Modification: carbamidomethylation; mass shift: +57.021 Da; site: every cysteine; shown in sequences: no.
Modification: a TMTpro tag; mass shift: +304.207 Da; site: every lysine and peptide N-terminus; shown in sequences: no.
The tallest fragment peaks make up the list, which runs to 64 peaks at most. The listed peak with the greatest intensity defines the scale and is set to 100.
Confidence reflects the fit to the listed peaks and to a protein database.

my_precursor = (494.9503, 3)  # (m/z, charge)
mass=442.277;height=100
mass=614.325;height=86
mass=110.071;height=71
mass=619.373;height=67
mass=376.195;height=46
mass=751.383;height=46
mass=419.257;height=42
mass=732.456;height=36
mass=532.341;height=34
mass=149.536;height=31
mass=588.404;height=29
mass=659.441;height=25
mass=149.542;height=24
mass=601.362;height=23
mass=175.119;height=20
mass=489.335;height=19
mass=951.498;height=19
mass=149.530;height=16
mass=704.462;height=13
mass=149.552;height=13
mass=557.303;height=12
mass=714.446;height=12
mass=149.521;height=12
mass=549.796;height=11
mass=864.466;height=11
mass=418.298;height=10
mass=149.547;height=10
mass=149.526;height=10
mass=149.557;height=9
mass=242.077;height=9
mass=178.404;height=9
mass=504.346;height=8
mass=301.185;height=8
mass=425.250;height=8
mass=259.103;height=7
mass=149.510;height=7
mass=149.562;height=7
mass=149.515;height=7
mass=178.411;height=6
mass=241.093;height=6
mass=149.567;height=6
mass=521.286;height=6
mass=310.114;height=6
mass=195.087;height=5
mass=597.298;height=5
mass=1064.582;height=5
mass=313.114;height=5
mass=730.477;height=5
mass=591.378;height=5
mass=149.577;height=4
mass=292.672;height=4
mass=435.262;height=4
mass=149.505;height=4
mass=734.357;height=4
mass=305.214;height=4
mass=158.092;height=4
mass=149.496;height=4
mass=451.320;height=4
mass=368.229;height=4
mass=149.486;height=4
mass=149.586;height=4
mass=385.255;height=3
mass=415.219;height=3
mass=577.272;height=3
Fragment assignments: y1 at 175.119, y3 at 385.255, y4 at 442.277, y5 at 557.303, y6 at 614.325, y7 at 751.383, y7^2 at 376.195, y8 at 864.466, y9 at 951.498, y10 at 1064.582, b1 at 419.257, b2 at 532.341, b3 at 619.373, b4 at 732.456, b5^2 at 435.262, b7^2 at 521.286, b8^2 at 549.796, y1-NH3 at 158.092, y3-NH3 at 368.229, y4-NH3 at 425.250, y6-NH3 at 597.298, y7-NH3 at 734.357, b3-H2O at 601.362, b4-H2O at 714.446, a2 at 504.346, a3 at 591.378, a4 at 704.462, int(HG) at 195.087, int(HGD) at 310.114, imm(H) at 110.071, whole tag at 305.214
Candidate peptides: {"NISLHGDGPLR": "firm, 99%"}
Molecular formula: C58[13C]7H108N18[15N]2O19
Theoretical neutral mass: 1481.8275 Da
Mass error: +1.0 ppm
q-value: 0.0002
Protein match: Proline-, glutamic acid- and leucine-rich protein 1 (PELP1, Q8IZL8)
Position in protein: 355-365
Species: Homo sapiens
Neutral mass: 1481.829 Da
Residues whose order the peaks leave open: P9-L10

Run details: Source organism: Homo sapiens. The proteins had been digested by trypsin. Note that the data were acquired on Orbitrap Fusion Lumos with HCD fragmentation.